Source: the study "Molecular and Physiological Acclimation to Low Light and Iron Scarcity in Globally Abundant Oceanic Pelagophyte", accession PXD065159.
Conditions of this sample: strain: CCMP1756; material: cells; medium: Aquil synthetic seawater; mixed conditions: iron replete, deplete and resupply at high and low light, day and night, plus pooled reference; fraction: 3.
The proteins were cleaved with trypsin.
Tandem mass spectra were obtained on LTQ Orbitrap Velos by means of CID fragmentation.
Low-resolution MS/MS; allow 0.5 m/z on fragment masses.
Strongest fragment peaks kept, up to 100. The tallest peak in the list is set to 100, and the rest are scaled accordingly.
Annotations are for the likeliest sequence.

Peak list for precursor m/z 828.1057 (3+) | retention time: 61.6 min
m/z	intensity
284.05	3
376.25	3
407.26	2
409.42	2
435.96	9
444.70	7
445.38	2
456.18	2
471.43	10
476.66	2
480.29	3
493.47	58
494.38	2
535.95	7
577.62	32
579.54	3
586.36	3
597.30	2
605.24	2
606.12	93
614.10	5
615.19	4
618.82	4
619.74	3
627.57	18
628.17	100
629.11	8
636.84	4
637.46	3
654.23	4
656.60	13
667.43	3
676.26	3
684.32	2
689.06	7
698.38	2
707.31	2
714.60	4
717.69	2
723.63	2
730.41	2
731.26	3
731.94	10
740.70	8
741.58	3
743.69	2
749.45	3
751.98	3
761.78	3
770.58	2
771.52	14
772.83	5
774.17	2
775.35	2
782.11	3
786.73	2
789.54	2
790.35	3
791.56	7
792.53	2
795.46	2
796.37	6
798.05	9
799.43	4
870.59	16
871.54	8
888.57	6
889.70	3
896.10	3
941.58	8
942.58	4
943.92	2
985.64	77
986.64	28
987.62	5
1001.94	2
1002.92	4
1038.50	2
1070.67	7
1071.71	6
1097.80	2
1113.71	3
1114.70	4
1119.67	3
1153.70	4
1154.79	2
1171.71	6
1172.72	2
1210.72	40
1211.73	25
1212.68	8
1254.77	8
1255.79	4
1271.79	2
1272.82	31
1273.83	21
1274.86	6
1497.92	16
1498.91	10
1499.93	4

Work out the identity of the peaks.
409.42 [y_3+], 435.96 [b_6++ or y_8-H2O++], 471.43 [b_7++], 480.29 [y_4+], 493.47 [y_9++], 579.54 [y_5+], 606.12 [y_11++], 628.17 [b_10-H2O++], 656.60 [y_12++], 749.45 [b_12++], 771.52 [b_5+ or y_14++], 791.56 [y_7+], 792.53 [y_7+ 13C], 798.05 [b_13++ or y_15-H2O++], 870.59 [b_6+], 888.57 [y_8+], 889.70 [y_8+ 13C], 941.58 [b_7+], 942.58 [b_7+ 13C], 985.64 [y_9+], 986.64 [y_9+ 13C], 1070.67 [b_8+], 1071.71 [b_8+ 13C], 1113.71 [y_10+], 1153.70 [b_9-H2O+], 1171.71 [b_9+], 1172.72 [b_9+ 13C], 1210.72 [y_11+], 1211.73 [y_11+ 13C], 1254.77 [b_10-H2O+], 1255.79 [b_10-H2O+ 13C], 1272.82 [b_10+], 1273.83 [b_10+ 13C], 1497.92 [b_12+], 1498.91 [b_12+ 13C]

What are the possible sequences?
[+229.1629]-VLDDVVAETTPQPPPDVAYAR
Estimated confidence: 0.99

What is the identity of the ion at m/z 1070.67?
Ion b_8+ is the peak at m/z 1070.67: the first 8 residues (VLDDVVAE), charge 1+.

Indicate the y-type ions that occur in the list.
y3, y4, y5, y7, y8, y9, y10, y11 and y12.

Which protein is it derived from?
Amidohydrolase 3 domain-containing protein (PECAL_3P13100, A0A8J2SNN8), residues 521 to 541.

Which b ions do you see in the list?
b6, b7, b8, b9, b10 and b12.